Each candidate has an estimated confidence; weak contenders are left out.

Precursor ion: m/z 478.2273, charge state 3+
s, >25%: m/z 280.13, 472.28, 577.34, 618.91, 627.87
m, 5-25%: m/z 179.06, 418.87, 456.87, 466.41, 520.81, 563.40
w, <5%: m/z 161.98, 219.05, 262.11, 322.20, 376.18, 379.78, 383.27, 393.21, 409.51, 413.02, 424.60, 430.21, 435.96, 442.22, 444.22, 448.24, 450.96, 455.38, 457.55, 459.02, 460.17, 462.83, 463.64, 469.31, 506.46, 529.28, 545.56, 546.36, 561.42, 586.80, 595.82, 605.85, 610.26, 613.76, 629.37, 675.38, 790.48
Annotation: y1 (179.06) | y2 (280.13) | y3 (393.21) | b4++ (383.27) | b7++ (520.81) | b8++ (577.34) | b9++ (627.87) | b9-H2O++ (618.91) | precursor-H2O+++ (472.28)
Best candidate: [TMT6plex]-NHM[Oxidation]HFGAITC[Carbamidomethyl]
How sure: 0.98
Elemental formula: C58[13C]4H94N17[15N]O17S2; Calculated mass: 1431.6590 Da; Bond coverage: 4 of 9; From protein: FACT complex subunit SPT16 (SUPT16H, Q9Y5B9); Precursor neutral mass: 1431.660 Da; Cleavage: one end was not made by the enzyme

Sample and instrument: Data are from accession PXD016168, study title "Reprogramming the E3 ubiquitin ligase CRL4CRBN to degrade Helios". The sample was sourced from Homo sapiens. Sample conditions: run type: fraction series; strain: Jurkat; material: cells; health: T-cell acute lymphoblastic leukemia cell line; time: 4 hours; tmt channels: vehicle (DMSO) x3, ALV1 1 µM, ALV2 1 µM; fraction: 15. Enzyme used for proteolysis: trypsin. Instrument used: Orbitrap Fusion Lumos. Fragmentation used: CID. MS2 resolution: low (0.5 m/z tolerance).